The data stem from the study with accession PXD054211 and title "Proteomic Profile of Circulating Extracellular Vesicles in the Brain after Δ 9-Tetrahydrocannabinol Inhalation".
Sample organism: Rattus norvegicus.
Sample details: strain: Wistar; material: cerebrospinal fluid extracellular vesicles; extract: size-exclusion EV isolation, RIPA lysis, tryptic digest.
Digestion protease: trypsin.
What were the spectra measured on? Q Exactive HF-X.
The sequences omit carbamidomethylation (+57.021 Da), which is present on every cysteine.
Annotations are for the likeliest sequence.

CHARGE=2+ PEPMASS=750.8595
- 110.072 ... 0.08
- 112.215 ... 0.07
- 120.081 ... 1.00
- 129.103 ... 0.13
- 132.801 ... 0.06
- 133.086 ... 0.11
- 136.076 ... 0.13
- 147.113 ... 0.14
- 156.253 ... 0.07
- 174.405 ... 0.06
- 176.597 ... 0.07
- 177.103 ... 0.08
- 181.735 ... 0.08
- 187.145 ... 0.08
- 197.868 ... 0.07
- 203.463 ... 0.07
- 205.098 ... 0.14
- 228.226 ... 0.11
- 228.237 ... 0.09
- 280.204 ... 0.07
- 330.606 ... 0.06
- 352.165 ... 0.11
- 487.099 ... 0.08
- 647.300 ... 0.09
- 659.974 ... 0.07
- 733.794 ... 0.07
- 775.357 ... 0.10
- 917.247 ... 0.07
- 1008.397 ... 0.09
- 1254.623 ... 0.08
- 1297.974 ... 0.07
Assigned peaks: immonium F (120.081), y1+ (147.113), b2+ (205.098), y1-H2O+ (129.103), b3+ (352.165), y6+ (775.357), y5+ (647.300), a2+ (177.103)
ID: FGFFNLQEENQK, probability 0.90
Formula: C69H97N17O21
Calculated monoisotopic mass: 1499.7045 Da
Mass error: -0.0 ppm
Share of listed intensity explained: 50%
Backbone bonds with an ion: 5 of 11
Precursor neutral mass: 1499.704 Da
Residues whose order the peaks leave open: F1-G2, F4-L6, E8-Q11